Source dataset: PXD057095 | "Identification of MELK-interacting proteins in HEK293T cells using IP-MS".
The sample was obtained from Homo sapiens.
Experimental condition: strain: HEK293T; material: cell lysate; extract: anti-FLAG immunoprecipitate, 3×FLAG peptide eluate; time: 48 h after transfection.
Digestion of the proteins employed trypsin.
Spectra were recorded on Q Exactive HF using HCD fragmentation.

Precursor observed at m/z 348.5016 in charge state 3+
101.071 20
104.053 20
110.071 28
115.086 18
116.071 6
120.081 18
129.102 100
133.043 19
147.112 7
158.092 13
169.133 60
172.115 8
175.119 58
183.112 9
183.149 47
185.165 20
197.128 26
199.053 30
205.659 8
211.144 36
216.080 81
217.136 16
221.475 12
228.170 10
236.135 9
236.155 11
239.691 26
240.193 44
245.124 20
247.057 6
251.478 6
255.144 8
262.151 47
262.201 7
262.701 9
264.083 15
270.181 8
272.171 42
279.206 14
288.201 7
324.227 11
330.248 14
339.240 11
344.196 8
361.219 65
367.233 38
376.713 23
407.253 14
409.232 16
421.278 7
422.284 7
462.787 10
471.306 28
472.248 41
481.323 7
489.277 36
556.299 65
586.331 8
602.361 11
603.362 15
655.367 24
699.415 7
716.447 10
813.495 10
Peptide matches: {"C[Carbamidomethyl]MPVFHPR": "99%"}
Mods: carbamidomethylation on C1; Formula: C46H70N14O10S2; Theoretical neutral mass: 1042.4841 Da; Bonds covered: 6 of 7; Protein match: Protein arginine N-methyltransferase 5 (PRMT5, O14744); Position in protein: 42-49; Termini: one end was not made by the enzyme; Residues the ladder does not order: C1-M2
Peak identities: 175.119 [y1], 272.171 [y2], 409.232 [y3], 556.299 [y4], 655.367 [y5], 376.713 [y6++], 251.478 [y6+++], 158.092 [y1-NH3], 255.144 [y2-NH3], 133.043 [a1], 264.083 [a2], 344.196 [int. PVF], 104.053 [Imm-M], 110.071 [Imm-H], 120.081 [Imm-F]